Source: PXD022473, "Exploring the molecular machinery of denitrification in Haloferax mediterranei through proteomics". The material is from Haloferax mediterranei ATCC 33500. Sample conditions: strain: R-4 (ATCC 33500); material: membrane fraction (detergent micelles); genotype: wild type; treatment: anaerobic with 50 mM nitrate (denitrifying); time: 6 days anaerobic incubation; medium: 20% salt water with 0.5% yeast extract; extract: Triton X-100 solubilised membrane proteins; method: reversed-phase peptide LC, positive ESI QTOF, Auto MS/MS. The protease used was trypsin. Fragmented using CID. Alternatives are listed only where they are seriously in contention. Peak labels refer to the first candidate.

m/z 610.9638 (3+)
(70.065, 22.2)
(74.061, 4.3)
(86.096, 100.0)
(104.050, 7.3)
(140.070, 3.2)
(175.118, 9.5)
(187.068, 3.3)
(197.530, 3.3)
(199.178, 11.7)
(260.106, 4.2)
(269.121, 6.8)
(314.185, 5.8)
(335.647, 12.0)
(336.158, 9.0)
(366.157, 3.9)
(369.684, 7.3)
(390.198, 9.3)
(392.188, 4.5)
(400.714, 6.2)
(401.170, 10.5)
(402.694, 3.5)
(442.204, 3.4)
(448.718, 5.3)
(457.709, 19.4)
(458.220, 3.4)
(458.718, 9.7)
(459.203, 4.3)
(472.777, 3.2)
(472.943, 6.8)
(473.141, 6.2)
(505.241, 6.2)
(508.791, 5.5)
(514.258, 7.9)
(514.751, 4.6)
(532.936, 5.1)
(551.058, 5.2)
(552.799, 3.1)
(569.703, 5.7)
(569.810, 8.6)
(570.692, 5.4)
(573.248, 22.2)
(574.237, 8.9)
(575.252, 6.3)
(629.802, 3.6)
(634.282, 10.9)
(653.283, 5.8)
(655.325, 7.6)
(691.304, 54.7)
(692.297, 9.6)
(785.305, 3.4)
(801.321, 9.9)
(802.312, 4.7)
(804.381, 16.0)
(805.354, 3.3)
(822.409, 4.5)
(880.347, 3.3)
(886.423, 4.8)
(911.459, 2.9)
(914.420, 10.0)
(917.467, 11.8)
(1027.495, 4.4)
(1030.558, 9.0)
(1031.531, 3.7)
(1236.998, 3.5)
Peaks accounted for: y1 +R (175.118), y4 +DSQ (505.241), y5 +E (634.282), y6 +G (691.304), y7 +L (804.381), y7++ (402.694), y8 +I (917.467), y9 +I (1030.558), b2 +MQ (260.106), b5 +QGQ (573.248), b8 +PMI (914.420), b9 +I (1027.495), b6-NH3 (653.283), a8 (886.423), internal QQGQ (442.204), immonium P (70.065), immonium L/I (86.096), immonium M (104.050)
Potential peptides:
- MQQGQPMIILGEDSQR | 99%
Monoisotopic mass: 1829.8764 Da | Mass error: -3.7 ppm | Source protein: Thermosome, alpha subunit (thsA, I3R0X3) | Position in protein: 5-20